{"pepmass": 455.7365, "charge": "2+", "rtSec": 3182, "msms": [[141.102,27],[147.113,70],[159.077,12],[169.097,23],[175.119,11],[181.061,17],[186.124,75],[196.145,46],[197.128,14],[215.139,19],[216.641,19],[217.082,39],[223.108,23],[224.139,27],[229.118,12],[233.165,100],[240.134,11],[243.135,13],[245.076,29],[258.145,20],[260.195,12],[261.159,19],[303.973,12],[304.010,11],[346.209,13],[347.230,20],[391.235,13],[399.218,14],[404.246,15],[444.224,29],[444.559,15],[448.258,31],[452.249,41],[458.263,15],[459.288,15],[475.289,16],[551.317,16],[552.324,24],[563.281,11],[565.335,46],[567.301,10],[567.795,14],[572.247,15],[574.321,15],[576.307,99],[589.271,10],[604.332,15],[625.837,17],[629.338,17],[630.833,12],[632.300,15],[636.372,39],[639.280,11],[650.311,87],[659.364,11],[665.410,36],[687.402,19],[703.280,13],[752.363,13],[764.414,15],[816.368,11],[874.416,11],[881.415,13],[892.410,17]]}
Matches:
#1 FISN[Deamidated]GPFK | 99%
Share of listed intensity explained: 23%
Bonds covered: 5 of 7
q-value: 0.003
Ion assignments: a2 233.165 | y6 650.311 | y1 147.113 | y4 448.258 | b2 261.159 | y6-18 632.300 | y3 391.235 | y5 563.281

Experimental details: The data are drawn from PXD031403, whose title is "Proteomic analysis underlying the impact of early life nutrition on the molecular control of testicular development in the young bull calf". Species: Bos taurus. Sample details: material: testes parenchyma. Protease used: trypsin. Setup: Q Exactive, HCD.